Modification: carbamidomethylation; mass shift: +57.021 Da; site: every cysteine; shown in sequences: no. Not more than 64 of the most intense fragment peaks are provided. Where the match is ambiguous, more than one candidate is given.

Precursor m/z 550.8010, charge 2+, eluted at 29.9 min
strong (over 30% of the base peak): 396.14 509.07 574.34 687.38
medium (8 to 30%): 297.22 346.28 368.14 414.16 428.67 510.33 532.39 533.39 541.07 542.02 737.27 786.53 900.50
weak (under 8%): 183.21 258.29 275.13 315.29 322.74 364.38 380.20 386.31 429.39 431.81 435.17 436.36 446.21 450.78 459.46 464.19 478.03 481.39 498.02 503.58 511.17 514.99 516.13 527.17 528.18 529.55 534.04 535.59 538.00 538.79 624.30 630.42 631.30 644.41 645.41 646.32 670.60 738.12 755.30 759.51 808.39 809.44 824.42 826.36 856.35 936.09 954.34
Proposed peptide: EANVIDIAQK
Match probability: 0.99
Mods: none
Elemental formula: C47H81N13O17
Error: +0.1 ppm
Matched intensity: 57%
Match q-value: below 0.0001
Stretches of unproven order: E1-A2, D6-I7, Q9-K10
Fragment assignments: y2 at 275.13 | b3-H2O at 297.22 | y3 at 346.28 | a4 at 386.31 | b4-H2O at 396.14 | b4 at 414.16 | y8++ at 450.78 | b5-NH3 at 510.33 | b5-NH3 13C at 511.17 | b5 at 527.17 | b5 13C at 528.18 | y5 at 574.34 | b6-H2O at 624.30 | y6 at 687.38 | b7-H2O at 737.27 | b7-H2O 13C at 738.12 | y7 at 786.53 | b8-H2O at 808.39 | y8 at 900.50

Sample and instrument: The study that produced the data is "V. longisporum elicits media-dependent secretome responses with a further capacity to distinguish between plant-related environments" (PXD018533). Sample organism: Verticillium longisporum. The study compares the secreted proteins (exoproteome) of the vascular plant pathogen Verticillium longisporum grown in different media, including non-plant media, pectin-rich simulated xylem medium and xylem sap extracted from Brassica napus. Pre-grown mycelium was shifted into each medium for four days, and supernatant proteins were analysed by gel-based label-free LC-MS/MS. The sample: strain: Vl43; material: culture supernatant (exoproteome); medium: simulated xylem medium; time: 4 days in test medium after 4 days pre-culture. Protein cleavage by trypsin. Data were collected with CID fragmentation on LTQ Orbitrap Velos. Fragment tolerance: 0.5 m/z.